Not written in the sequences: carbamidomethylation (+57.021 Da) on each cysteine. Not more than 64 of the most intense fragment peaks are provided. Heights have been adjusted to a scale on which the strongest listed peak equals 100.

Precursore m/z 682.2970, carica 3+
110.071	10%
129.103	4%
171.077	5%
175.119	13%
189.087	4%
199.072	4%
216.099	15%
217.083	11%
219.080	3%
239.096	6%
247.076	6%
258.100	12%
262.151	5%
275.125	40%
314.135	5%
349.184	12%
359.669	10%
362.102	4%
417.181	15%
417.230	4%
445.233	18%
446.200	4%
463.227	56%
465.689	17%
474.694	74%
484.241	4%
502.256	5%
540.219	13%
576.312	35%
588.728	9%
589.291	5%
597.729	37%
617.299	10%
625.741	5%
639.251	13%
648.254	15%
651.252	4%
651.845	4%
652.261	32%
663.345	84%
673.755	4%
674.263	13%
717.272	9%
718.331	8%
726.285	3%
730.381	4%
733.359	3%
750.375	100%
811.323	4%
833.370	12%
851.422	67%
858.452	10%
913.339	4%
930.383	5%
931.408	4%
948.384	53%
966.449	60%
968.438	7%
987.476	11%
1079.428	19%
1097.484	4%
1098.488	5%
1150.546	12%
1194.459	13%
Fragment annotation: y1+ +R = 175.12, y2+ +S = 262.15, y3+ +S = 349.18, y4+ +N = 463.23, y5+ +L = 576.31, y6+ +S = 663.35, y7+ +S = 750.38, y8+ +T = 851.42, y9+ +D = 966.45, y10+ +M = 1097.48, b2+ +HH = 275.13, b4+ +GL = 445.23, b5+ +G = 502.26, b6+ +S = 589.29, b7+ +E = 718.33, b7++ = 359.67, b8+ +D = 833.37, b8++ = 417.18, b9+ +D = 948.38, b9++ = 474.69, b10+ +M = 1079.43, b10++ = 540.22, b11+ +D = 1194.46, b11++ = 597.73, b12++ +T = 648.25, y4-NH3+ = 446.20, y7-NH3+ = 733.36, b3-H2O+ = 314.14, b5-H2O+ = 484.24, b9-H2O+ = 930.38, b9-H2O++ = 465.69, b11-H2O++ = 588.73, b12-H2O++ = 639.25, b14-H2O++ = 726.29, internal TS-H2O = 171.08, internal TS = 189.09, internal SE-H2O = 199.07, internal SE = 217.08, internal DM-CO = 219.08, internal DM = 247.08, internal DDM = 362.10, imm. H = 110.07
Best candidate: HHGLGSEDDMDTSSLNSSR
Probability correct: 99%
Not ruled out: none close
PTMs: none; Monoisotopic mass: 2043.8552 Da; Precursor error: +6.8 ppm; Share of listed intensity explained: 83%; Bond coverage: 16 of 18; Source protein: E3 ubiquitin-protein ligase RNF34 (RNF34, Q969K3); Precursor neutral mass: 2043.869 Da

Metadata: The sample was obtained from Homo sapiens. Precursor fragmentation: HCD.